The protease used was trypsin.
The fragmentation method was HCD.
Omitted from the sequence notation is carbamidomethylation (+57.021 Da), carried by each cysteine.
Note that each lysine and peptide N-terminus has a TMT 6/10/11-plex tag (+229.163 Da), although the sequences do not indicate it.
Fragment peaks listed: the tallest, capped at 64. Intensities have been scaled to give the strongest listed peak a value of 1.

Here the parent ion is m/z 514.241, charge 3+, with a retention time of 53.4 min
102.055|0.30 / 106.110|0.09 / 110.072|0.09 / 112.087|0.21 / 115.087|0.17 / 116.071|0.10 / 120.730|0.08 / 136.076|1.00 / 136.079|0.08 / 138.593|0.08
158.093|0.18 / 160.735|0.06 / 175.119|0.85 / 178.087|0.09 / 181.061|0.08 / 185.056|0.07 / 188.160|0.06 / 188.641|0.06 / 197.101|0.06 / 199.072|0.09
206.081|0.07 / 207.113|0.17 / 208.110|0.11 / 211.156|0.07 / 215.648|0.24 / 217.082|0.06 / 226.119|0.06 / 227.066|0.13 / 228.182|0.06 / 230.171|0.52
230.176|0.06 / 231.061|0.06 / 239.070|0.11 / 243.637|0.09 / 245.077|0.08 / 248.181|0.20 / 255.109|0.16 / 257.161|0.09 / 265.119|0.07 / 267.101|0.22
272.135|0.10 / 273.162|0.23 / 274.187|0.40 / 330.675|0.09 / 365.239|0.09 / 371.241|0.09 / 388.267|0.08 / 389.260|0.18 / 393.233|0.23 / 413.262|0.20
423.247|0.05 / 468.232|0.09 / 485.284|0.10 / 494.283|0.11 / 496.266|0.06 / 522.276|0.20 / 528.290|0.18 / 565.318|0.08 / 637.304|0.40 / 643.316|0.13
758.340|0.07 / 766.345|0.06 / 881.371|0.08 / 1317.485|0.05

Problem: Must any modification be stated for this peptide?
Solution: No, there is none to report.

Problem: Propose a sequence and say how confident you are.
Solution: YEDEDDDRVR
Conf.: high

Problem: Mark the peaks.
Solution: y1 (175.119) | y2 (274.187) | y3++ (215.648) | y4++ (273.162) | y5++ (330.675) | b1 (393.233) | b2 (522.276) | b3 (637.304) | b4 (766.345) | b5 (881.371) | y1-NH3 (158.093) | y2-NH3 (257.161) | y3-NH3 (413.262) | y4-NH3 (528.290) | y5-NH3 (643.316) | y6-NH3 (758.340) | a1 (365.239) | a2 (494.283) | int. ED-CO (217.082) | int. ED-H2O (227.066) | int. DD (231.061) | int. ED (245.077) | int. DR (272.135) | immonium E (102.055) | immonium R-NH3 (112.087) | immonium Y (136.076) | cleaved tag (230.171)

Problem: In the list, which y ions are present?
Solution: y1, y2, y3, y4 and y5.

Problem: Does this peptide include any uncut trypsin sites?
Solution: Missed after R8; count 1.

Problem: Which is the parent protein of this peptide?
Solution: Serine/arginine-rich splicing factor x16 (x16, Q9V3V0), residues 212 to 221.